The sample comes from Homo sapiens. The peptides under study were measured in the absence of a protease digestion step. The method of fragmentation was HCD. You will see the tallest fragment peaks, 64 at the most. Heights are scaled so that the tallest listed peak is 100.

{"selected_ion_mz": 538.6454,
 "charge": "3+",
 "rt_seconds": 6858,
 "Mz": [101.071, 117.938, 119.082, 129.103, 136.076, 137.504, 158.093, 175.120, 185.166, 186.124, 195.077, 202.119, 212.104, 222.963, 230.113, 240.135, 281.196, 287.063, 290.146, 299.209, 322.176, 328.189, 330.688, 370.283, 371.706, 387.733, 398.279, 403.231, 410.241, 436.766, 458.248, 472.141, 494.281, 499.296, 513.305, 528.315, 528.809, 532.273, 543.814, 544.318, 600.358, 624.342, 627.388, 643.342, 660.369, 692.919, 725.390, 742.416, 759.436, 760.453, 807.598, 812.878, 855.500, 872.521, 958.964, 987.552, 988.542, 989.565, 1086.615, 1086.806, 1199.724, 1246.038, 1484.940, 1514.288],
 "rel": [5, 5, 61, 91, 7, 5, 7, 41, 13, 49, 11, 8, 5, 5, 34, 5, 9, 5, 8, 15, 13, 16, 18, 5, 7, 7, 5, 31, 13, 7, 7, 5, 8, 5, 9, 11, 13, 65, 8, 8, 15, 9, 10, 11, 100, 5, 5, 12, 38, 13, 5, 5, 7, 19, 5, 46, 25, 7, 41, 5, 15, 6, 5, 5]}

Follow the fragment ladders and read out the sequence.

The precursor is at m/z 538.6454, its charge is 3+, and its neutral mass is 1612.914 Da.

y series | from C-terminus | start H2O + H+ (19.018):
y1 175.120: +156.102 = R
y2 290.146: +115.026 = D
y3 403.231: +113.085 = L/I
y4 532.273: +129.042 = E
y5 660.369: +128.096 = K
y6 759.436: +99.067 = V
y7 872.521: +113.085 = L/I
y8 987.552: +115.031 = D
y9 1086.615: +99.063 = V
Last y -> MH+ (whole peptide): 527.31 = a stretch of undetermined residues

For the b series, read from the N-terminus and start from a proton (1.007):
b2 230.113: +229.106 = a gap that fits Q + T (order open)
b? 528.315: +298.202 = a stretch of undetermined residues
b? 627.388: +99.073 = V
b? 742.416: +115.028 = D
b? 855.500: +113.084 = L/I

What the steps support is [229.106][298.202]VDLVKELDR; they leave the rest open. Leu and Ile weigh the same, so both are written L.

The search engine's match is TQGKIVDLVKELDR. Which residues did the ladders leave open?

TQ accounts for the 229.106 gap (calc. 229.106).
GKI accounts for the 298.202 gap (calc. 298.200).
Peptide mass: 1612.915 Da (calculated).

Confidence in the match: very high, 99%
Interpreted peaks:
660.37,y5
532.27,y4
186.12,internal GK
987.55,y8
1086.62,y9
175.12,y1
759.44,y6
230.11,b2
403.23,y3
872.52,y7
330.69,y5^2
328.19,internal IVD
299.21,internal GKI
600.36,y10^2
322.18,y5-17^2
742.42,b7
528.32,b5
643.34,y5-17
627.39,b6
544.32,y9^2+i
202.12,y3^2
290.15,y2
543.81,y9^2
494.28,y8^2
436.77,y7^2
855.50,b8
158.09,y1-17
371.71,b7^2
692.92,y12^2
101.07,Imm-Q
398.28,internal GKIV
725.39,b7-17
212.10,b2-18